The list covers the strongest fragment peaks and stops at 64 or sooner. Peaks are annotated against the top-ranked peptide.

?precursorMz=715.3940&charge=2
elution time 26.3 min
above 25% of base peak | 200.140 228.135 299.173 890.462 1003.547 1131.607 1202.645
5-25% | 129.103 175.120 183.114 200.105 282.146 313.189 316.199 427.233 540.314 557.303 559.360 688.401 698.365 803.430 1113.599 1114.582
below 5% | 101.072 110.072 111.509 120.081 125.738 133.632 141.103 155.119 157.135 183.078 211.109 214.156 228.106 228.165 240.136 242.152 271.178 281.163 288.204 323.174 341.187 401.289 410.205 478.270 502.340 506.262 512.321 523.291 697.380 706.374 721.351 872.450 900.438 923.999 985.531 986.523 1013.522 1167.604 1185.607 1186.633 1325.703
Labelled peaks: {"y1 +R": 175.12, "y2 +L": 288.20, "y3 +L": 401.29, "y4 +T": 502.34, "y5 +G": 559.36, "y6 +E": 688.40, "y7 +D": 803.43, "y8 +S": 890.46, "y9 +I": 1003.55, "y10 +Q": 1131.61, "y11 +A": 1202.65, "b2 +NL": 228.14, "b3 +A": 299.17, "b4 +Q": 427.23, "b5 +I": 540.31, "y8-H2O": 872.45, "y9-H2O": 985.53, "y9-NH3": 986.52, "y10-H2O": 1113.60, "y10-NH3": 1114.58, "y10-H2O^2+": 557.30, "y11-NH3": 1185.61, "b2-NH3": 211.11, "b3-H2O": 281.16, "b3-NH3": 282.15, "b4-NH3": 410.21, "b5-NH3": 523.29, "a2": 200.14, "a3": 271.18, "a5": 512.32, "internal AQ": 200.11, "internal QI-CO": 214.16, "internal QI": 242.15, "internal LAQ": 313.19, "Imm-Q": 101.07}
Proposed sequence: NLAQISDEGTLLR
Est. probability: 99%
Mods: none
Molecular formula: C60H104N18O22
Calculated mass: 1428.7573 Da
Mass error: +11.3 ppm
Matched intensity: 88%
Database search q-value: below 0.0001
Protein match: Aspartyl/glutamyl-tRNA(Asn/Gln) amidotransferase subunit B (gatB, A0A8S0WQ50)
Protein positions: 417-429
Measured neutral mass: 1428.773 Da

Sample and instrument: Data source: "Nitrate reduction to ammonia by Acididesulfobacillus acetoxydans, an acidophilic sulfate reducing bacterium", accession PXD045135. Organism of origin: Acididesulfobacillus acetoxydans. Conditions of this sample: strain: DSM 29876; material: cells; medium: anoxic basal medium with glycerol and yeast extract; time: mid-exponential phase; treatment: nitrate as electron acceptor (20 mM nitrate). Enzyme used for proteolysis: trypsin. Note that the data were acquired on Orbitrap Exploris 480 with HCD fragmentation.